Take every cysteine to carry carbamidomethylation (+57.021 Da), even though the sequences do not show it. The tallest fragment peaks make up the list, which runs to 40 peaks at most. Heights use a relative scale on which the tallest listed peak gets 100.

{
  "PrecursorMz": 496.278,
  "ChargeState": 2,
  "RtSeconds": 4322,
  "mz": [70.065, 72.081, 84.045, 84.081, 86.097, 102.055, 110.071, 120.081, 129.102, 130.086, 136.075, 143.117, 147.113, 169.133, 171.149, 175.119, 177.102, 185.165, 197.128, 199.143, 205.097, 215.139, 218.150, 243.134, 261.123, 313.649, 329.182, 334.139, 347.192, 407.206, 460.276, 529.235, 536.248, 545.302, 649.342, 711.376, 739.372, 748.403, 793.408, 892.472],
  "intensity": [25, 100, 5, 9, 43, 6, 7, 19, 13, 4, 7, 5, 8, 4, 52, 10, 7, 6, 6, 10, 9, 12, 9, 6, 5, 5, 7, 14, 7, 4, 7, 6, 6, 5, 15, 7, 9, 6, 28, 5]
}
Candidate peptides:
#1 VVGFEIEAK - almost certain
Mods: none; Intensity explained: 73%; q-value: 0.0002; Taxon: Mytilus edulis; Observed mass: 990.541 Da
Matched peaks:
72.081	Imm-V
84.045	Imm-E-H2O
84.081	Imm-K-NH3
86.097	Imm-L/I
102.055	Imm-E
120.081	Imm-F
129.102	y1-H2O
130.086	y1-NH3
147.113	y1
171.149	a2
177.102	internal GF-CO
199.143	b2
205.097	internal GF
215.139	internal EI-CO
218.150	y2
243.134	internal EI
329.182	y3-H2O
334.139	internal GFE
347.192	y3
460.276	y4
793.408	y7
892.472	y8

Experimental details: The sample comes from Mytilus edulis. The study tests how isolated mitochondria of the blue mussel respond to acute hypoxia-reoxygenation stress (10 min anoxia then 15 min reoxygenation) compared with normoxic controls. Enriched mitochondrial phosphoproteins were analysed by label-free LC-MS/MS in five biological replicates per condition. Protease used: trypsin. MS used: Q Exactive.